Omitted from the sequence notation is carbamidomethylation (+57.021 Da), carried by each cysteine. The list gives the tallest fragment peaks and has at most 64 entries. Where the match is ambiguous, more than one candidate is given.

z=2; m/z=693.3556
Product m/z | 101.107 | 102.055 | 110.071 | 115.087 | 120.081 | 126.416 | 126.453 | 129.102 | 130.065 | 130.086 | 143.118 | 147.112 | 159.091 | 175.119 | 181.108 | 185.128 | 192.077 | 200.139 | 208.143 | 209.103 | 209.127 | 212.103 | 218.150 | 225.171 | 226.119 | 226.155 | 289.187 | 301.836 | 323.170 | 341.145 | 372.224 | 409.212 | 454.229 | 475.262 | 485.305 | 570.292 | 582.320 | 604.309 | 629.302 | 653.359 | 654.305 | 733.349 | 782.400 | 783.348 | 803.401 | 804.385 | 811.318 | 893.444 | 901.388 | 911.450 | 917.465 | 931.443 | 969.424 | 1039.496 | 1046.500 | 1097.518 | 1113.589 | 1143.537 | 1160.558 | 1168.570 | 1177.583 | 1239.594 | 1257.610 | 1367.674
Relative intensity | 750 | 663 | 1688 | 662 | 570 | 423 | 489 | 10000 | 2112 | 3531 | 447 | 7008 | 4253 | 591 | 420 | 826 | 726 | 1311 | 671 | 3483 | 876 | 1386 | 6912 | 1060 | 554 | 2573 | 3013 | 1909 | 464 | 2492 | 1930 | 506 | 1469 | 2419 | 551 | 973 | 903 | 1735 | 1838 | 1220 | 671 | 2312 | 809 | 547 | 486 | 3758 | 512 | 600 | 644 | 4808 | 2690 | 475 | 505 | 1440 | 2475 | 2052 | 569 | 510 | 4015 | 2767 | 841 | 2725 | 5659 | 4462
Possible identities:
- KPNELAEEWAAK | 99%
Chemical formula: C62H96N16O20; Precursor mass error: -1.5 ppm; Explained intensity: 76%; Bond coverage: 11 of 11; Order not fixed by the main ion series: none
Interpreted peaks:
147.112,y1 +K
218.150,y2 +A
289.187,y3 +A
475.262,y4 +W
604.309,y5 +E
733.349,y6 +E
804.385,y7 +A
917.465,y8 +L
1046.500,y9 +E
1160.558,y10 +N
1257.610,y11 +P
629.302,y11^2+
226.155,b2 +KP
582.320,b5 +NEL
653.359,b6 +A
782.400,b7 +E
911.450,b8 +E
1097.518,b9 +W
1168.570,b10 +A
1239.594,b11 +A
129.102,y1-H2O
130.086,y1-NH3
200.139,y2-H2O
1143.537,y10-NH3
208.143,b2-H2O
209.127,b2-NH3
323.170,b3-NH3
893.444,b8-H2O
101.107,a1
185.128,LA internal
212.103,PN internal
341.145,PNE internal
454.229,PNEL internal
654.305,PNELAE internal
102.055,imm E
159.091,imm W

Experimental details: Organism of origin: Sordaria macrospora. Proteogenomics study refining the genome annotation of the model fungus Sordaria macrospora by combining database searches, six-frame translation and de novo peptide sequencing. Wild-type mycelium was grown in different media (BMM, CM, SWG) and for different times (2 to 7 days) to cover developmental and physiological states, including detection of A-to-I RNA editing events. Sample conditions: strain: R19027 (wild type); genotype: wild type; genome: PRJNA391581; material: mycelium; time: 7 days; medium: BMM liquid medium; method: trypsin digestion, pH 8. Proteins were digested with trypsin.